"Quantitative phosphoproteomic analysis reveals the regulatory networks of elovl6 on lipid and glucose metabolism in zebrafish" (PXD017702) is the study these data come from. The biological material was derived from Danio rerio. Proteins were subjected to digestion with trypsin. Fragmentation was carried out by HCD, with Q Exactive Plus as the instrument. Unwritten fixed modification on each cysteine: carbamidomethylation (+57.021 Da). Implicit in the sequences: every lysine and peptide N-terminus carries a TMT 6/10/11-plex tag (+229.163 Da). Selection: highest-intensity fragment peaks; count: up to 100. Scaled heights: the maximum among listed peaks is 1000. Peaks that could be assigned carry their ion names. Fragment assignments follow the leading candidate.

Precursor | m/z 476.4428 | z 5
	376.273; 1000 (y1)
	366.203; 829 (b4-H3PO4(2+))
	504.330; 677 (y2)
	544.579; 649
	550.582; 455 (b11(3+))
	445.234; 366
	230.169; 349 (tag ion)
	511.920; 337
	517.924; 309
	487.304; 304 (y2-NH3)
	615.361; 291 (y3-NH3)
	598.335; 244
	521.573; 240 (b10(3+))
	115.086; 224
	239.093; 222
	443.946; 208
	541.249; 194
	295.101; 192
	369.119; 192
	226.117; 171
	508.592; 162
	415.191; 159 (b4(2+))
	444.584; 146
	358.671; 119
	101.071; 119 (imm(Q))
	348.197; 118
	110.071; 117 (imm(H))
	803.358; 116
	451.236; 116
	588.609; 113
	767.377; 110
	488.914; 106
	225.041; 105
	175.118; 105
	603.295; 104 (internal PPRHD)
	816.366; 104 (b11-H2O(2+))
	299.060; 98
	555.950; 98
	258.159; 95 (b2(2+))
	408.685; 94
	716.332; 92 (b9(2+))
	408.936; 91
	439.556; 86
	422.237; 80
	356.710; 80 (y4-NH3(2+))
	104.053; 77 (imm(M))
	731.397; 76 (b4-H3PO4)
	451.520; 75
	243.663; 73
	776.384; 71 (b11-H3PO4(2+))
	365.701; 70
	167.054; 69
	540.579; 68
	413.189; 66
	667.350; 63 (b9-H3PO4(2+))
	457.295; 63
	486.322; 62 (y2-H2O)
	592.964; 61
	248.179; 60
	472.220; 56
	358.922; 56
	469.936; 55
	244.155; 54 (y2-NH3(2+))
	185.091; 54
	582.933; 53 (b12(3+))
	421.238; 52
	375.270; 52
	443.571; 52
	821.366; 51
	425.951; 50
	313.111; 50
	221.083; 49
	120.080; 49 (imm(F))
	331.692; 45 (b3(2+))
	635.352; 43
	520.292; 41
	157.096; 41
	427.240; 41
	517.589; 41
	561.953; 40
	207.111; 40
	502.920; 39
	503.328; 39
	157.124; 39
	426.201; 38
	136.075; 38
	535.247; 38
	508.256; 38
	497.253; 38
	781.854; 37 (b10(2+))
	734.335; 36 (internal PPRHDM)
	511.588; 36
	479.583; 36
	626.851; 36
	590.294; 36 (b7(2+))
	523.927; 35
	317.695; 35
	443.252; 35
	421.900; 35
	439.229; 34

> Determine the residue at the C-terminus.
Lysine, symbol K.

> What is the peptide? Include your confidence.
#1 ERFS(ph)PPRHDMSPQQK (confident, 99%)

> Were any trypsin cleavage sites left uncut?
The count is 2, after R2 and R7.